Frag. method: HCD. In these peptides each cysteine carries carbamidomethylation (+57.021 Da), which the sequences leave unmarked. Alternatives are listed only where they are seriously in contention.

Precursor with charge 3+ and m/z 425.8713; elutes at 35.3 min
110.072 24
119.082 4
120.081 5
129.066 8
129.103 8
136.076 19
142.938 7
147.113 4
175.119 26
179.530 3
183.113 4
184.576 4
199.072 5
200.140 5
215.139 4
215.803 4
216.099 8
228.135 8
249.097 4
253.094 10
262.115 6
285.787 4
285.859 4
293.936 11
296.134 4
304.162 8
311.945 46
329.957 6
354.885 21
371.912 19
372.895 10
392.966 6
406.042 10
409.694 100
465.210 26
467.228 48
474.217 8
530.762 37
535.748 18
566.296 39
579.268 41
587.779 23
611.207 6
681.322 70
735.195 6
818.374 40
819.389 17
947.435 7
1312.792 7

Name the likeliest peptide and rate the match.
TNLEHDVYER [0.99]

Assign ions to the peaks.
110.072,Imm-H
136.076,Imm-Y
175.119,y_1
199.072,b_2-NH3
200.140,int(NL-CO)
216.099,b_2
228.135,int(NL)
253.094,int(HD)
304.162,y_2
409.694,y_6 2+
465.210,y_7-H2O 2+
467.228,y_3
474.217,y_7 2+
530.762,y_8 2+
566.296,y_4
579.268,y_9-NH3 2+
587.779,y_9 2+
681.322,y_5
818.374,y_6
947.435,y_7